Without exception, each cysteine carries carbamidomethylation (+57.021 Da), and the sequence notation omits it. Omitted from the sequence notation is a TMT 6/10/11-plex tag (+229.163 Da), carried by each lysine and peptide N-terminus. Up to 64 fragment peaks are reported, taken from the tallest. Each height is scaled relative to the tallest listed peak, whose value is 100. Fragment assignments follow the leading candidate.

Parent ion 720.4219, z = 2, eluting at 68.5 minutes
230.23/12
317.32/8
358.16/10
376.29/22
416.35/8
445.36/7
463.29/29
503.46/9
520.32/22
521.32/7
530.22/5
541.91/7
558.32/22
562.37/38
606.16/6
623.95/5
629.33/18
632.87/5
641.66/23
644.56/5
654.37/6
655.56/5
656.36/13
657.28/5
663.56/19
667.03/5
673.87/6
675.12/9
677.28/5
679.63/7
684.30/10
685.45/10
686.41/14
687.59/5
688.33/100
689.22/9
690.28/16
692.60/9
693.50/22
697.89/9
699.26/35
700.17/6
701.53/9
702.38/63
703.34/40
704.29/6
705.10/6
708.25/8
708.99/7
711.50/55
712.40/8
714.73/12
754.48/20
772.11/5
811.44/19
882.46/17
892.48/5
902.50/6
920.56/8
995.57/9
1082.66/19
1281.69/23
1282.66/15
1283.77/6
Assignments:
m/z 376.29: y1 +K
m/z 463.29: y2 +S
m/z 520.32: y3 +G
m/z 754.48: y5 +PH
m/z 811.44: y6 +G
m/z 882.46: y7 +A
m/z 995.57: y8 +L
m/z 1082.66: y9 +S
m/z 541.91: y9(2+)
m/z 358.16: b1 +Q
m/z 558.32: b3 +SL
m/z 629.33: b4 +A
m/z 686.41: b5 +G
m/z 920.56: b7 +PH
m/z 902.50: b7-H2O
m/z 530.22: a3
m/z 892.48: a7
m/z 711.50: prec-H2O(2+)
m/z 521.32: y3 13C
m/z 687.59: b5 13C
Top candidate: QSLAGPHGSK 0.99
PTMs: only the fixed ones; Chemical formula: C57[13C]8H108N16[15N]2O18; Intensity explained: 33%; Protein: Peroxisomal bifunctional enzyme (Ehhadh, P07896); Protein positions: 712-721; Protein's organism: Rattus norvegicus; Observed mass: 1438.829 Da; Order not fixed by the main ion series: P6-H7

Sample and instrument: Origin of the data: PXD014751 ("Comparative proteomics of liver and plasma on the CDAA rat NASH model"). The sample was prepared from Rattus norvegicus. Recorded for this sample: strain: Han Wistar (RjHan:WI); time: 12 weeks on diet; diet: CDAA and CSAA animals mixed in one TMT plex. Digested with trypsin. Spectra from Orbitrap Fusion Lumos, fragmentation method CID. Fragments were measured at unit resolution, so match them within 0.5 m/z.